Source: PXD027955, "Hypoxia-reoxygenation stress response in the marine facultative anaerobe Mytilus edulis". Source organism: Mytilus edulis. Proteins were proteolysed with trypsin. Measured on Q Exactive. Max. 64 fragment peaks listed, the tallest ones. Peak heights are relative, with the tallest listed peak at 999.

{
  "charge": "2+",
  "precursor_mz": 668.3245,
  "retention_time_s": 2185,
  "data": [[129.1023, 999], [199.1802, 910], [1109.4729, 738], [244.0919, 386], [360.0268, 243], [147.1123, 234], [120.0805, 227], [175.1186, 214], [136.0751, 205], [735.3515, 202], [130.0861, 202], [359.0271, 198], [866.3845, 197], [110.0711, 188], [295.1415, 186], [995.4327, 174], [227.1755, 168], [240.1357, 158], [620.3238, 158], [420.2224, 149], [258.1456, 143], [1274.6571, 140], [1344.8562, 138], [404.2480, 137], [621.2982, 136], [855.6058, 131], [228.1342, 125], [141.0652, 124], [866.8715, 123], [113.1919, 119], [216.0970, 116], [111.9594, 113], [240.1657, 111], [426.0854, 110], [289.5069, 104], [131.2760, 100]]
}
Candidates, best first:
* LLNEMDSEKEK [99%]
Theoretical neutral mass: 1334.6388 Da
Error: -3.2 ppm
Bond coverage: 7 of 10
Species: Mytilus edulis
Residues whose order the peaks leave open: S7-E8, K9-E10
Labelled peaks: 147.1123 [y(1)], 404.2480 [y(3)], 620.3238 [y(5)], 735.3515 [y(6)], 866.3845 [y(7)], 995.4327 [y(8)], 1109.4729 [y(9)], 227.1755 [b(2)], 129.1023 [y(1)-H2O], 130.0861 [y(1)-NH3], 258.1456 [y(2)-H2O], 199.1802 [a(2)], 216.0970 [NE-CO internal], 228.1342 [LN internal], 244.0919 [NE internal]